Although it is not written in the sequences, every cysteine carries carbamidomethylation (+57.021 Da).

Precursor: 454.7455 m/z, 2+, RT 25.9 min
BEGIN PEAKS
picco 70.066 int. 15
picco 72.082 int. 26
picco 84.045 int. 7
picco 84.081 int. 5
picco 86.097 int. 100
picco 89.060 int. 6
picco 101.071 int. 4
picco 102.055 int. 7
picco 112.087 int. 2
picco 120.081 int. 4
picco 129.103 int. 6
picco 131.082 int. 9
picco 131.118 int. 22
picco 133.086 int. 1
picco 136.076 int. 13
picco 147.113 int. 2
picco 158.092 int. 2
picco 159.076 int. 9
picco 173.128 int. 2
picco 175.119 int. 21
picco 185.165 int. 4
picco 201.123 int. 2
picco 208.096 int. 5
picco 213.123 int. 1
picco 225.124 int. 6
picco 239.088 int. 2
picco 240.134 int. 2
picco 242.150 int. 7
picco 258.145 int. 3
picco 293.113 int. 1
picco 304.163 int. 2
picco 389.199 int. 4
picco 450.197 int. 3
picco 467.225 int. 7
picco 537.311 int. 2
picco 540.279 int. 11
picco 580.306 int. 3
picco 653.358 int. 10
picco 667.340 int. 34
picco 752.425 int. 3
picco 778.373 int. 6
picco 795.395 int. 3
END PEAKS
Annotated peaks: {"175.119": "y1 +R", "304.163": "y2 +E", "467.225": "y3 +Y", "580.306": "y4 +L", "667.340": "y5 +S", "795.395": "y6 +Q", "242.150": "b2 +LQ", "158.092": "y1-NH3", "450.197": "y3-NH3", "778.373": "y6-NH3", "389.199": "y6-H2O++", "225.124": "b2-NH3", "173.128": "internal SL-CO", "201.123": "internal SL", "293.113": "internal YE", "84.045": "imm(E-H2O)", "86.097": "imm(L/I)", "101.071": "imm(Q)", "102.055": "imm(E)", "112.087": "imm(R-NH3)", "136.076": "imm(Y)"}
Proposed sequence: LQSLYER
Confidence in the match: almost certain
Modified residues: none
Theoretical neutral mass: 907.4763 Da
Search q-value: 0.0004
Protein: Glucose-6-phosphate isomerase (LMXM_12_0530, E9ANY1)
Protein positions: 59-65
Organism: Leishmania mexicana
Measured neutral mass: 907.476 Da
Order taken from the database: none

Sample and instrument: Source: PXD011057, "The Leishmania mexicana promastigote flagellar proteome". Taxon: Leishmania mexicana MHOM/GT/2001/U1103. The study defines the protein composition of the Leishmania mexicana promastigote flagellum. Promastigotes were deflagellated by calcium shock and mechanical shearing; isolated flagella and deflagellated cell bodies were each split into detergent-soluble and detergent-insoluble fractions, and the four fractions were compared by label-free spectral index quantitation (SINQ) to find proteins enriched in each. The protease here was trypsin. For these measurements the instrument was Q Exactive.